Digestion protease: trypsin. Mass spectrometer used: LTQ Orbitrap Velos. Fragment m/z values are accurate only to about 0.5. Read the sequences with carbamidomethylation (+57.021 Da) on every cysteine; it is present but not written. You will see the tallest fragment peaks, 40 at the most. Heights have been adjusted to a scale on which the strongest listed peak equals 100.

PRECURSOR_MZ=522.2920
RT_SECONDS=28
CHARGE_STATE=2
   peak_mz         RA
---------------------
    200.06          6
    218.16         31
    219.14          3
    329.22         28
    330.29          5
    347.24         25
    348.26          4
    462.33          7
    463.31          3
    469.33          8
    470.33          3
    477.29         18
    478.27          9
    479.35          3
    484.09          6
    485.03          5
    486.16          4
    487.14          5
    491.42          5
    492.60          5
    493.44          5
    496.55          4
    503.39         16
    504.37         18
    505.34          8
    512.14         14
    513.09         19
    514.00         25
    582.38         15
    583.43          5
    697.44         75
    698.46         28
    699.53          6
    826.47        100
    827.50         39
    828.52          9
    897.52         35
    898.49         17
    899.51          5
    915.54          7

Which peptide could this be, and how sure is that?
RAQILDEAK
Est. probability: 0.99
Runners-up: none in contention

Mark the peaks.
218.16 (y2 +AK) | 347.24 (y3 +E) | 462.33 (y4 +D) | 469.33 (b4) | 582.38 (b5 +L) | 697.44 (b6 +D) | 826.47 (b7 +E) | 897.52 (b8 +A) | 329.22 (y3-H2O) | 513.09 (precursor-H2O(2+)) | 470.33 (b4 M+1) | 583.43 (b5 M+1) | 698.46 (b6 M+1) | 827.50 (b7 M+1) | 898.49 (b8 M+1)

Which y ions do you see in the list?
y2, y3 and y4.